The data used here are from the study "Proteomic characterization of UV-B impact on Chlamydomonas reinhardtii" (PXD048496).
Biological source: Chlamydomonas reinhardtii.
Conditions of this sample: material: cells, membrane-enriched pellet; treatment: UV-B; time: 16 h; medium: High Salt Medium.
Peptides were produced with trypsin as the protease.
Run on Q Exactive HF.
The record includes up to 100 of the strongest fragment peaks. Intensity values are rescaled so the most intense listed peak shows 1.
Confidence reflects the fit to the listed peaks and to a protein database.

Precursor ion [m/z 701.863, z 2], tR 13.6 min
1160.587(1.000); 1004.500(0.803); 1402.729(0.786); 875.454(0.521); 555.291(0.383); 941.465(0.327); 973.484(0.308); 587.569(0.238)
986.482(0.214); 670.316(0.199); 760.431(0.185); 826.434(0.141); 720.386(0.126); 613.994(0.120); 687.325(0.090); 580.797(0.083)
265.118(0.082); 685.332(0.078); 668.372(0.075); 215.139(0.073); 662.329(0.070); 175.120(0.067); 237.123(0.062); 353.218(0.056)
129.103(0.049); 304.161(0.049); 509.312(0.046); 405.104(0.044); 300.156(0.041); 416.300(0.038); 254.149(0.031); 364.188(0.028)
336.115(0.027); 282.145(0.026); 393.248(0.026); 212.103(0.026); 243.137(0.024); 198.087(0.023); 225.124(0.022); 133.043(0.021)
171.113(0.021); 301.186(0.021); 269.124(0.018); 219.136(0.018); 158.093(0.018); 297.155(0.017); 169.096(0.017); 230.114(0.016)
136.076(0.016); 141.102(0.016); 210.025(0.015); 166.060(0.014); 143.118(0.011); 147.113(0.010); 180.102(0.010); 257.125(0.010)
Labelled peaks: {"147.11": "y1 +K", "416.30": "y3 +LR", "760.43": "y6 +SEQ", "875.45": "y7 +D", "1004.50": "y8 +E", "1160.59": "y10 +GV", "580.80": "y10 2+", "243.14": "b2 +EL", "300.16": "b3 +G", "129.10": "y1-H2O", "986.48": "y8-H2O", "225.12": "b2-H2O", "282.15": "b3-H2O", "215.14": "a2", "143.12": "internal LG-CO", "171.11": "internal LG"}
Candidate: ELGVEDSEQLRK - secure, 99%
Mods: none | Explained intensity: 46% | Backbone bonds with an ion: 7 of 11 | From protein: EF-hand domain-containing protein (CHLRE_01g016300v5, A0A2K3E5V6) | Protein's organism: Chlamydomonas reinhardtii | Precursor neutral mass: 1401.711 Da | Residues the ladder does not order: E1-L2, S7-Q9, L10-R11